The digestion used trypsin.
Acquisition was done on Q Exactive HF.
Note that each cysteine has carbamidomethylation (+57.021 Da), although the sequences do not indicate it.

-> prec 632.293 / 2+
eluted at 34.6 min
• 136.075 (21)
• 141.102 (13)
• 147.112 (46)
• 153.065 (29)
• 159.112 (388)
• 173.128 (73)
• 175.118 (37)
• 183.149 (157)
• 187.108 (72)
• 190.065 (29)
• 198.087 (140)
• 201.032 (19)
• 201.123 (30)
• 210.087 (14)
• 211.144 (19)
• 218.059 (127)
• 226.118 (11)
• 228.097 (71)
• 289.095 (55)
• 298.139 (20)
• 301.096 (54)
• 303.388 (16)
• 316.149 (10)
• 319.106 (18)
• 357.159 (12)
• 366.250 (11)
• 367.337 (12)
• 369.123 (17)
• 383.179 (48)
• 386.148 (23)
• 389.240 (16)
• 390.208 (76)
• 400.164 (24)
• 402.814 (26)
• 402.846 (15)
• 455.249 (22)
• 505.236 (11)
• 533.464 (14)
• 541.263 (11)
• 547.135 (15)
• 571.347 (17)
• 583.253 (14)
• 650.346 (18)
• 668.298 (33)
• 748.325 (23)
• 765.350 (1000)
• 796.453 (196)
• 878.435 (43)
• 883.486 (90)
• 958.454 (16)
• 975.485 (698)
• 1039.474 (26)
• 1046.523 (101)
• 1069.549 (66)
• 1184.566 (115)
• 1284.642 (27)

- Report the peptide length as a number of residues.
  It has 11 residues.

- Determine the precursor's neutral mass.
  Using (m/z − 1.00728) × 2, the mass is 1262.571 Da.

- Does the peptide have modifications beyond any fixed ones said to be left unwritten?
  Modifications to report: none.

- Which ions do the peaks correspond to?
  175.12 -> y1 | 390.21 -> y3 | 505.24 -> y4 | 668.30 -> y5 | 765.35 -> y6 | 383.18 -> y6++ | 878.44 -> y7 | 975.49 -> y8 | 1046.52 -> y9 | 218.06 -> b2 | 289.10 -> b3 | 386.15 -> b4 | 748.33 -> y6-NH3 | 958.45 -> y8-NH3 | 190.07 -> a2 | 183.15 -> internal PI-CO | 211.14 -> internal PI | 136.08 -> imm. Y

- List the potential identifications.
  GCAPIPYDQSR
Probability: 99%
Could also be: none

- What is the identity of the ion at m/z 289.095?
  m/z 289.095: b3, the first 3 residues (GCA), charge 1+.